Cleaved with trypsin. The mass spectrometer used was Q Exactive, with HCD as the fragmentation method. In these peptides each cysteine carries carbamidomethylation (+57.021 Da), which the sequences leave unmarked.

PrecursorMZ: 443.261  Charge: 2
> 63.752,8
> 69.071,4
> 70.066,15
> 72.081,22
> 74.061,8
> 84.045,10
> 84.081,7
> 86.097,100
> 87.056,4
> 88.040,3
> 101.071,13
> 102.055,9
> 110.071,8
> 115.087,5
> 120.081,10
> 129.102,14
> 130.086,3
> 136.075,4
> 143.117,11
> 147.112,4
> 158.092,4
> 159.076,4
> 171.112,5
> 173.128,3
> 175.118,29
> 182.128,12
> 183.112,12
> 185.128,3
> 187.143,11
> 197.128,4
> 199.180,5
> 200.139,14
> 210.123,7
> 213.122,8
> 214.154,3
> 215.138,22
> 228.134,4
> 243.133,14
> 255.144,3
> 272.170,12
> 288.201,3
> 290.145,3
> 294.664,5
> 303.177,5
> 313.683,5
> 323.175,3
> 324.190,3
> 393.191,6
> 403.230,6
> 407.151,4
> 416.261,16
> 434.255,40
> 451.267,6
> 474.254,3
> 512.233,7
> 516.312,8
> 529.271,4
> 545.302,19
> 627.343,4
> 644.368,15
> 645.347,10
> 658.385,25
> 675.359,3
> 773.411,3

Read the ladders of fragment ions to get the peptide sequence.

The neutral mass calculated from the precursor m/z 443.261 and charge 2+ is 884.507 Da.

Take water plus a proton (19.018) as the start and read the y series from the C-terminus:
y1 175.118: +156.100 = R
y2 303.177: +128.059 = Q
y3 416.261: +113.084 = L/I
y4 545.302: +129.041 = E
y5 658.385: +113.083 = L/I
From the last y ion up to MH+: 227.13 = a gap that could be A + R, or L/I + N, or Q + V

Result: [227.13]LELQR, incomplete where a mass is shown. Read L as L or I.

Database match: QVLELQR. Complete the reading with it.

QV weighs 227.127, for the gap of 227.13.
Peptide mass: 884.508 Da (calculated).

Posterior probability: 95%
Assigned peaks: [(175.12, "y1"), (303.18, "y2"), (416.26, "y3"), (545.30, "y4"), (658.39, "y5"), (228.13, "b2"), (158.09, "y1-NH3"), (210.12, "b2-H2O"), (324.19, "b3-NH3"), (101.07, "a1"), (200.14, "a2"), (434.26, "p-H2O^2"), (215.14, "LE-CO internal"), (243.13, "LE internal"), (72.08, "V immonium"), (84.05, "E-H2O immonium"), (86.10, "L/I immonium"), (102.06, "E immonium")]